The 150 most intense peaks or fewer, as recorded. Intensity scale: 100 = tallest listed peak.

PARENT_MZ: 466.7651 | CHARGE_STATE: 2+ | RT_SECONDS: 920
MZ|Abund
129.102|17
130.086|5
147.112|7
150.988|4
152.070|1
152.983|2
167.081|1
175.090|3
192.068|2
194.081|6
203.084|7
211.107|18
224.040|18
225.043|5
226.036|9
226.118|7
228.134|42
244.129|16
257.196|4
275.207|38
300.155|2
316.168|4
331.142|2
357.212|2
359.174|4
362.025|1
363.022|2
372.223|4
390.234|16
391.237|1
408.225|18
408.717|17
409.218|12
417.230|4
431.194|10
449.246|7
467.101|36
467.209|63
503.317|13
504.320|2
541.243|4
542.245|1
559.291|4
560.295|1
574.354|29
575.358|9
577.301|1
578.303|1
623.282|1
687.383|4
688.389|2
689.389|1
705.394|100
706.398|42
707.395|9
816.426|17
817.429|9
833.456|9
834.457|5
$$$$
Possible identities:
1) VQMAIDKK (99%)
PTMs: none
Calculated mass: 931.5161 Da
Explained intensity: 74%
Bonds covered: 7 of 7
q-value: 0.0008
Protein: phosphopyruvate hydratase (SS50377_18523, V6LEX0)
Position in protein: 336-343
Order taken from the database: none
Marked peaks:
705.394,y6
228.134,b2
706.398,y6 isotope
275.207,y2
574.354,y5
408.225,y7-H2O++
211.107,b2-NH3
816.426,y7-NH3
408.717,y7-NH3++
129.102,y1-H2O
390.234,y3
244.129,internal DK
503.317,y4
409.218,y7-NH3++ isotope
431.194,internal MAID
575.358,y5 isotope
707.395,y6 2nd isotope
833.456,y7
817.429,y7-NH3 isotope
203.084,internal MA
147.112,y1
834.457,y7 isotope
130.086,y1-NH3
257.196,y2-H2O
417.230,y7++
687.383,y6-H2O
359.174,b3
372.223,y3-H2O
316.168,internal MAI
175.090,internal MA-CO
357.212,internal IDK
300.155,internal AID
331.142,internal QMA
688.389,y6-H2O isotope
504.320,y4 isotope
391.237,y3 isotope
689.389,y6-H2O 2nd isotope

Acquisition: Sample organism: Spironucleus salmonicida. Sample conditions: extract: native anti-HA co-immunoprecipitation eluate. The sample was digested using trypsin. Data were collected on Orbitrap Fusion Lumos.